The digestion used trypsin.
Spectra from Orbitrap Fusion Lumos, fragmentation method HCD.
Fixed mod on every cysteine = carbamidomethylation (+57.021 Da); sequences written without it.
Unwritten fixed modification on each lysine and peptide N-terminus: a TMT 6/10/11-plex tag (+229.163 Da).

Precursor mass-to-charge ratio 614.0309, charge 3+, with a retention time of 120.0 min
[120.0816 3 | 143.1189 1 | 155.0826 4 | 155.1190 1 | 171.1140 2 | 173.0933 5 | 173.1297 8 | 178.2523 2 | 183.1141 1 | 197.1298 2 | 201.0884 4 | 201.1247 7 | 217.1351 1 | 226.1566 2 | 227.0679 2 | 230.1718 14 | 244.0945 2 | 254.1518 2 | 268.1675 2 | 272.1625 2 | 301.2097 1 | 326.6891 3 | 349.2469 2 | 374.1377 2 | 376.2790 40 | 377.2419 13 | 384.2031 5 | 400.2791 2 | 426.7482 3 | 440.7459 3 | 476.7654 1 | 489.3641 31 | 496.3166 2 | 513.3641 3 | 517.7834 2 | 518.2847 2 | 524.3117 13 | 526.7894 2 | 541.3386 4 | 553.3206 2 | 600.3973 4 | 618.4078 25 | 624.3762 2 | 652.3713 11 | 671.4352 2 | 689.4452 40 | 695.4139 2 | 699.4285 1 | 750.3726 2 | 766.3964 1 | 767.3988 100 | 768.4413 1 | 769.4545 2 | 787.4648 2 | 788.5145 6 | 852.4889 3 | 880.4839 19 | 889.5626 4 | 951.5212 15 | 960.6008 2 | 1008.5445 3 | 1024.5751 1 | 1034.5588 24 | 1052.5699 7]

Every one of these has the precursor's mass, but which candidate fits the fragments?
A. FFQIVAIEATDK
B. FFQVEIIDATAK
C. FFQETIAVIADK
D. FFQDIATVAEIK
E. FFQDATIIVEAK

It's D: FFQDIATVAEIK. A count of matched b and y ions gives 4 for A, 6 for B, 4 for C, 14 for D and 7 for E.

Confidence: 99%
Labelled peaks: [(376.2790, "y1 +K"), (489.3641, "y2 +I"), (618.4078, "y3 +E"), (689.4452, "y4 +A"), (788.5145, "y5 +V"), (889.5626, "y6 +T"), (960.6008, "y7 +A"), (377.2419, "b1 +F"), (524.3117, "b2 +F"), (652.3713, "b3 +Q"), (767.3988, "b4 +D"), (880.4839, "b5 +I"), (951.5212, "b6 +A"), (1052.5699, "b7 +T"), (600.3973, "y3-H2O"), (671.4352, "y4-H2O"), (750.3726, "b4-NH3"), (1034.5588, "b7-H2O"), (349.2469, "a1"), (496.3166, "a2"), (624.3762, "a3"), (852.4889, "a5"), (1024.5751, "a7"), (143.1189, "int VA-CO"), (155.0826, "int AT-H2O"), (171.1140, "int VA"), (173.0933, "int AT"), (173.1297, "int TV-CO"), (183.1141, "int TV-H2O"), (201.0884, "int AE"), (201.1247, "int TV"), (244.0945, "int QD"), (254.1518, "int ATV-H2O"), (272.1625, "int ATV"), (120.0816, "imm(F)"), (230.1718, "whole tag")]